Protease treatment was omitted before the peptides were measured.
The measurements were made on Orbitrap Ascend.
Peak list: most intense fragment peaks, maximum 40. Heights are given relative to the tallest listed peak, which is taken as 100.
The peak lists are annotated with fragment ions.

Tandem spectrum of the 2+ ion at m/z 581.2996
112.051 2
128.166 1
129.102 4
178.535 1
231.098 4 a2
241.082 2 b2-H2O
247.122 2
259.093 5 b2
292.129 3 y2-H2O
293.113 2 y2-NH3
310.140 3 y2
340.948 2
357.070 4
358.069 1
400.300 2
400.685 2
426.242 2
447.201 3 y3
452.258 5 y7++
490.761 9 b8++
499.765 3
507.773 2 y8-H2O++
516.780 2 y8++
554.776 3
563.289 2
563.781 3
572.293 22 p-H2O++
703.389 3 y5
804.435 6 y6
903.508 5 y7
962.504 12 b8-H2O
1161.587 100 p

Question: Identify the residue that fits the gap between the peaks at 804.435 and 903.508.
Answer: With a residue mass of 99.068, valine (V) matches the gap of 99.073.

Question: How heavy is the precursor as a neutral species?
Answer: Neutral mass = 2 × (m/z − 1.00728) = 1160.585 Da.

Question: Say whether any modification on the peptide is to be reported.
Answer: No modifications to list.

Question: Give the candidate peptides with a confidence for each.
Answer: EEVTKKHQY
Conf.: 0.99
Lower-ranked matches: nothing close

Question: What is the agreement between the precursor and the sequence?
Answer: We calculate m/z 581.2986, so the error is +1.8 ppm.

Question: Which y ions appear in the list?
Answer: y2, y3, y5, y6, y7 and y8.

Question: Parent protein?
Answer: G1/S-specific cyclin-E2 (CCNE2, O96020), residues 44 to 52.

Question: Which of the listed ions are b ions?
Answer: b2 and b8.